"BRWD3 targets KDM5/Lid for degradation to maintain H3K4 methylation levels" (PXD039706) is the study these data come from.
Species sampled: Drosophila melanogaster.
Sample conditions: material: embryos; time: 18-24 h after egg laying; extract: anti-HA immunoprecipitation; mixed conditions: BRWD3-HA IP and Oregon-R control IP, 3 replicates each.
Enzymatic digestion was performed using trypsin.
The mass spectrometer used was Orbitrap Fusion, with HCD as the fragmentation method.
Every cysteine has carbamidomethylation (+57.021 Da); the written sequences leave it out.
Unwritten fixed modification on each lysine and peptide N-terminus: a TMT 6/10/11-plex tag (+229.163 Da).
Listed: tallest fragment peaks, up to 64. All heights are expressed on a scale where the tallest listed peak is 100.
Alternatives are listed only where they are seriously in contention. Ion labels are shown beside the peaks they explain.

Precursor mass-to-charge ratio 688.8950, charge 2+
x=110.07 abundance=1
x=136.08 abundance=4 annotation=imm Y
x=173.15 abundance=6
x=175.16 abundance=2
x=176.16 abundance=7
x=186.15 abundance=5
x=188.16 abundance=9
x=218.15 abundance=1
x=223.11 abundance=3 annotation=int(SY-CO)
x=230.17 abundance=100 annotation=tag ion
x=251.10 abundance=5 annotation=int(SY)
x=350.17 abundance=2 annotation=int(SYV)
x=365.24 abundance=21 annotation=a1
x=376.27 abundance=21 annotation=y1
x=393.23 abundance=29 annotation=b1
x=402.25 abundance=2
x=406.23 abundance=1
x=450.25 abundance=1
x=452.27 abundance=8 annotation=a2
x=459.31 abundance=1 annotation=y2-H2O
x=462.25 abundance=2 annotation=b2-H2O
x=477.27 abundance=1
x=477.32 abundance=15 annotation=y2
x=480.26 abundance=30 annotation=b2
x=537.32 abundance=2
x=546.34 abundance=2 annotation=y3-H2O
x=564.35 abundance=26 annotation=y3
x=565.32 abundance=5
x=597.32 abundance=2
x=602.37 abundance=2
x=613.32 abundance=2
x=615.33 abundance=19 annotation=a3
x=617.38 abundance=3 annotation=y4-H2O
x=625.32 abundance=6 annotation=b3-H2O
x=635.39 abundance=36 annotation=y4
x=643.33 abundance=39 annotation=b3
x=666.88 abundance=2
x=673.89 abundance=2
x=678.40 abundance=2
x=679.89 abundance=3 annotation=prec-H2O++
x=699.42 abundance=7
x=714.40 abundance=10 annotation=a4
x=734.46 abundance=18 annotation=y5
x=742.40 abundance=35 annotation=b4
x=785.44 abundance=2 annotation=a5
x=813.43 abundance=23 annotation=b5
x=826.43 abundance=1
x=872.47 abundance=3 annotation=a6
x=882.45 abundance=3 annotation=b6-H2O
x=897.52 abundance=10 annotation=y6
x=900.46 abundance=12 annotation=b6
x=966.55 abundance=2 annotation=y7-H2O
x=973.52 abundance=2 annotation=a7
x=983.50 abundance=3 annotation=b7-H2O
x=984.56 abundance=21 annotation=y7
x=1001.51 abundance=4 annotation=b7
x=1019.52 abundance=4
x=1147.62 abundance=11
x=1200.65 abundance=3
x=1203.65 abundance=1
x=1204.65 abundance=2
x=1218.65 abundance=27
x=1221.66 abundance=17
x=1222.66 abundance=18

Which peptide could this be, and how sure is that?
YSYVASTK (prob. 99%)

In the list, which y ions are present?
y1, y2, y3, y4, y5, y6 and y7.

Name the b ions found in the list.
b1, b2, b3, b4, b5, b6 and b7.